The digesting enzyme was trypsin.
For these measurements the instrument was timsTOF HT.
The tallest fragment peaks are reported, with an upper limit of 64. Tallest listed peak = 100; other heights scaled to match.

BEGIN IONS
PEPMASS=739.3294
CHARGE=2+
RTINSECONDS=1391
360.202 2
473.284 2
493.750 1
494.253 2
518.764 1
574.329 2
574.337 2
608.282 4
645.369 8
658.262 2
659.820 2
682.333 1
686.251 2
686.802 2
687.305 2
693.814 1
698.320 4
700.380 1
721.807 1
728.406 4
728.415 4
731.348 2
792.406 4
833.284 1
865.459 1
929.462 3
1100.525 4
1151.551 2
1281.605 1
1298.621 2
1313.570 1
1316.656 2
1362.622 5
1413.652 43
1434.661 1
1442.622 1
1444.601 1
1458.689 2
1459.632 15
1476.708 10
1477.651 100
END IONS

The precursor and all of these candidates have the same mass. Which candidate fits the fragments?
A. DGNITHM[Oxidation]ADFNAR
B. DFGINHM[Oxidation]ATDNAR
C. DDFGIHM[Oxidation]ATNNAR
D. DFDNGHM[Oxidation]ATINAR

The peptide is DFDNGHM[Oxidation]ATINAR (D).

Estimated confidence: near certain
Fragment assignments: 1477.651 [prec], 645.369 [y6], 1362.622 [y12], 728.406 [y7-CH4SO], 1100.525 [y10], 792.406 [y7], 608.282 [y11 2+], 929.462 [y8], 658.262 [a6], 1298.621 [y12-CH4SO], 686.251 [b6], 473.284 [y4], 1151.551 [y11-CH4SO], 574.329 [y5], 360.202 [y3], 865.459 [y8-CH4SO], 493.750 [y9 2+], 833.284 [b7]